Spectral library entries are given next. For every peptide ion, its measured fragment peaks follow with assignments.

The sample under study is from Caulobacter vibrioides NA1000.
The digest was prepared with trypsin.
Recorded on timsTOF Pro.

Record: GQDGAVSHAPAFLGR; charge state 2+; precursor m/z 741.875
429.1733 2 b5
483.2221 1
528.2424 1 b6
591.8238 3 y12(2+)
615.2767 1 b7
660.3826 10 y6
731.4149 5 y7
734.3138 2 b8-H2O
752.3336 2 b8
823.3676 5 b9
868.4774 4 y8
955.5104 6 y9
1054.5854 3 y10
1125.6296 1 y11
1297.6720 3 y13
1447.6948 1
1464.7205 4
1482.6807 4
1482.7437 100 prec
ID confidence: 99%

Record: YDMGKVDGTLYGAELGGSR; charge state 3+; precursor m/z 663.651
258.1050 3
279.0954 5 b2
319.1745 4 y3
320.1714 3
336.1794 7 y7-H2O(2+)
345.1750 4
369.1750 3
374.1967 5
376.1951 53 y4
387.4151 5
437.2062 4
466.2290 4
480.4426 4
484.2156 11 b9(2+)
489.2761 51 y5
496.8548 3
504.7482 6
505.8709 3
511.7643 6 y10(2+)
516.2374 3
522.4584 3
526.7562 3
527.7556 4
531.4255 3
531.7483 6 b10-H2O(2+)
531.9476 3
532.2519 8 b10-NH3(2+)
541.2541 10
558.2830 3
566.2466 5
576.9639 3
580.4988 3
595.2573 6 b5
599.7714 6
606.4465 3
618.3186 40 y6
622.2922 7 b11(2+)
629.7905 4
631.3014 3
641.7882 3 b12-H2O(2+)
646.2888 3
649.3195 3
650.7991 6 b12(2+)
651.3014 11
658.3187 7
660.2902 7
667.9758 3
670.3214 6
671.2907 3
671.3687 5
672.8275 3
689.3240 4 y14-NH3(2+)
689.3554 28 y7
691.3565 3
696.3366 3
698.8543 3
701.8043 3
708.3340 3
726.8358 3
728.3633 4 y8-H2O
728.8265 3
737.9517 3
741.7418 4
741.8281 4 b14-H2O(2+)
743.3469 3
746.3374 3
746.3785 100 y8
746.4020 8
750.8417 8 b14(2+)
751.3160 3
751.8437 8
776.3826 4
778.3707 5
790.4095 5 y16(2+)
791.4249 5
793.3861 3
798.3401 5
799.8754 4
803.4081 3
807.3730 6 b15(2+)
822.3737 3
836.4556 4
855.9340 17 y17(2+)
856.8985 4
909.4409 88 y9
913.9402 3
914.4094 3
914.5128 16
949.4082 19 b9-H2O
950.3927 5 b9-NH3
967.4189 34 b9
971.4368 5
1046.4823 3
1062.4946 13 b10-H2O
1080.4996 39 b10
1216.5864 10
1243.5300 5
1244.5603 12
1343.6135 11
1987.9177 10
ID confidence: 99%